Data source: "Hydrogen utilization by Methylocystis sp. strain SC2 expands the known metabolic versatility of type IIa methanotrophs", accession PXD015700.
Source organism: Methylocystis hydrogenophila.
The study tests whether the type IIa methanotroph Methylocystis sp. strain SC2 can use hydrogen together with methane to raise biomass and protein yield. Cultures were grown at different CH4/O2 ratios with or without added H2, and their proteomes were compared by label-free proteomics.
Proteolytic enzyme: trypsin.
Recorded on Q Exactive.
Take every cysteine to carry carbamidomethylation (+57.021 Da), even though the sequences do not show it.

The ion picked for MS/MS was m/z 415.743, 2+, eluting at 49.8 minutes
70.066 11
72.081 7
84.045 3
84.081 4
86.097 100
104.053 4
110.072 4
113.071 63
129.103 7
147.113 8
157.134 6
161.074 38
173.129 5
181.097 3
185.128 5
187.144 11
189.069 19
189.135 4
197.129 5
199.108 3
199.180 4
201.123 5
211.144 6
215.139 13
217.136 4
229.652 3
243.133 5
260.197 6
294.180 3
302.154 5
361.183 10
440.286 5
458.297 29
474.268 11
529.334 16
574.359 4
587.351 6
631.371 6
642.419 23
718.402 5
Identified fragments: 147.113 y1 +K, 260.197 y2 +L, 458.297 y4 +PT, 229.652 y4^2+, 529.334 y5 +A, 642.419 y6 +L, 189.069 b2 +GM, 302.154 b3 +L, 129.103 y1-H2O, 440.286 y4-H2O, 161.074 a2, 157.134 internal LA-CO, 181.097 internal PT-H2O, 185.128 internal LA, 187.144 internal TL-CO, 197.129 internal TL-H2O, 199.108 internal PT, 215.139 internal TL, 70.066 P immonium, 84.081 K-NH3 immonium, 86.097 L/I immonium, 104.053 M immonium
Peptide matches: {"GMLAPTLK": "98%"}
Modifications: none; Molecular formula: C37H67N9O10S; Share of listed intensity explained: 67%; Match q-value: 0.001; Protein: Copper oxidase (EHO51_20020, A0A3G8MDN6); Order not shown by the fragments: G1-M2, P5-T6